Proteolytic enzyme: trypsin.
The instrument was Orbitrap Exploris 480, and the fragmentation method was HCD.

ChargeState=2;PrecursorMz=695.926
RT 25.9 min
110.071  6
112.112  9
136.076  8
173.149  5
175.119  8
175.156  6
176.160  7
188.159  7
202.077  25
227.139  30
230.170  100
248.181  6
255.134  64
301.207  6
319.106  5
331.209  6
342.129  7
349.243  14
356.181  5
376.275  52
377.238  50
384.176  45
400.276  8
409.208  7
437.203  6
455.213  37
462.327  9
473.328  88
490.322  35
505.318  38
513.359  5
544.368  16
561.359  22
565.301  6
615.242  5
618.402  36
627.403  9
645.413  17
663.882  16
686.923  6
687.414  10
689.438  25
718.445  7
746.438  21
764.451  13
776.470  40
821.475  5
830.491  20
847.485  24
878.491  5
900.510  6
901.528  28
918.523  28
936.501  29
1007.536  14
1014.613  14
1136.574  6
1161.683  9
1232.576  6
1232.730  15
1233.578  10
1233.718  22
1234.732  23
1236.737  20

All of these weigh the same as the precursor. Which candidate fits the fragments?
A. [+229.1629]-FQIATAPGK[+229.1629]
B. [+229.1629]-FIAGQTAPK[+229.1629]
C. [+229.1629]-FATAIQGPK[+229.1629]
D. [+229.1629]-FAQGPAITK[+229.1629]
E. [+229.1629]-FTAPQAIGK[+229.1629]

Candidate B, [+229.1629]-FIAGQTAPK[+229.1629]. The number of matched b and y ions is 3 for A, 13 for B, 5 for C, 3 for D and 3 for E.

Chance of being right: 99%
Interpreted peaks: tag ion 230.170, a1 349.243, y1 376.275, b1 377.238, a2 462.327, y2 473.328, b2 490.322, y3 544.368, b3 561.359, y4-H2O 627.403, y4 645.413, precursor-H2O^2+ 686.923, precursor-NH3^2+ 687.414, a5 718.445, b5 746.438, y6 830.491, b6 847.485, b7-H2O 900.510, y7 901.528, b7 918.523, y8 1014.613